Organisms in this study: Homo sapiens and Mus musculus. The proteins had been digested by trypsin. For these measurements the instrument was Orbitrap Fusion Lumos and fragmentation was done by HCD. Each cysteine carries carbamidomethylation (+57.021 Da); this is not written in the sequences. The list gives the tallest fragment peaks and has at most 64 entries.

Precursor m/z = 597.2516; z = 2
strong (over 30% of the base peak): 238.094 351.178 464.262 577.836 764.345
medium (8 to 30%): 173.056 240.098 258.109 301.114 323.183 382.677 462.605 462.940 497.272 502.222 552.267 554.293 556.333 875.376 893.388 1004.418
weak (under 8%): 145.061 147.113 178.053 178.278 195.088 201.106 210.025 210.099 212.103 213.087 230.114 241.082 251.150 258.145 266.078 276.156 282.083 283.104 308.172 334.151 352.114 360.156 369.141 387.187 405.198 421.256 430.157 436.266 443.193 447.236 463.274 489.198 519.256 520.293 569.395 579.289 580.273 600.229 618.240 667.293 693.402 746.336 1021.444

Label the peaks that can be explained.
145.061 [a1+], 147.113 [y1+], 173.056 [b1+], 258.145 [y2-H2O+], 276.156 [y2+], 283.104 [b2-H2O+], 301.114 [b2+], 334.151 [y5++], 360.156 [internal PDF], 382.677 [y6++], 387.187 [y3-H2O+], 405.198 [y3+], 430.157 [b3+], 489.198 [internal EPDF], 502.222 [y8-H2O++], 552.267 [y4+], 618.240 [internal PDFEE], 667.293 [y5+], 746.336 [y6-H2O+], 764.345 [y6+], 875.376 [y7-H2O+], 893.388 [y7+], 1004.418 [y8-NH3+], 1021.444 [y8+]

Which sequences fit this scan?
[Carbamyl]-EQEPDFEEK
Est. probability: 0.90
Other candidates: none